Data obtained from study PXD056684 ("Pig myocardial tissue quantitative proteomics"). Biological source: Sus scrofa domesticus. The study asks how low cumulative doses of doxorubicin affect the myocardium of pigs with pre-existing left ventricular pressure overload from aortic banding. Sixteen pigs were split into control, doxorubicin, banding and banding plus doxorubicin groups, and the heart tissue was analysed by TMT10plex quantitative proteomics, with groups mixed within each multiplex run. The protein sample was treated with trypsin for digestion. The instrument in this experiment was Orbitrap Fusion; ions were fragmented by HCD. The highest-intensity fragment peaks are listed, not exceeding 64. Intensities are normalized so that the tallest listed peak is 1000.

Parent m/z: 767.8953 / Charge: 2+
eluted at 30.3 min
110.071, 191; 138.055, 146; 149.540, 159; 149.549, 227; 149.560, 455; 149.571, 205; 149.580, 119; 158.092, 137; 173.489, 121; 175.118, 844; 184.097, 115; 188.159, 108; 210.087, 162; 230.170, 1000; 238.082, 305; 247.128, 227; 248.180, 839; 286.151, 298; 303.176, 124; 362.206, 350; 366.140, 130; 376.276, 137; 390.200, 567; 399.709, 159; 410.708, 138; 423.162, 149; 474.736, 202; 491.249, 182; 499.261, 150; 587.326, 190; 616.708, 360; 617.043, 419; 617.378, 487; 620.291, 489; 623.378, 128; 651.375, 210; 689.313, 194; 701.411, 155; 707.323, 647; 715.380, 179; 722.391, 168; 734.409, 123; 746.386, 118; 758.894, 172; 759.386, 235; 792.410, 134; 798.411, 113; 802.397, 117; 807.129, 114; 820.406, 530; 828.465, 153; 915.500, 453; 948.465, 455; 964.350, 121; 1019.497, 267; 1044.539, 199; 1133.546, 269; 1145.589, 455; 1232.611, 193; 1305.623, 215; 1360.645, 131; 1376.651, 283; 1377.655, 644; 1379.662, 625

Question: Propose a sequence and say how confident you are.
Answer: (tmt)-C(cam)TESLQANVQR, 0.99

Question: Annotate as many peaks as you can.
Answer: 175.118 is y1, 303.176 is y2, 587.326 is y5, 715.380 is y6, 828.465 is y7, 915.500 is y8, 1044.539 is y9, 1145.589 is y10, 390.200 is b1, 491.249 is b2, 620.291 is b3, 707.323 is b4, 820.406 is b5, 948.465 is b6, 1019.497 is b7, 1133.546 is b8, 1232.611 is b9, 158.092 is y1-NH3, 286.151 is y2-NH3, 499.261 is y4-NH3, 689.313 is b4-H2O, 802.397 is b5-H2O, 362.206 is a1, 792.410 is a5, 758.894 is prec-H2O++, 759.386 is prec-NH3++, 230.170 is tag ion

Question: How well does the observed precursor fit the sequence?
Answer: -0.8 ppm, based on a calculated m/z of 767.8959.

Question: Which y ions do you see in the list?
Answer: y1, y2, y5, y6, y7, y8, y9 and y10.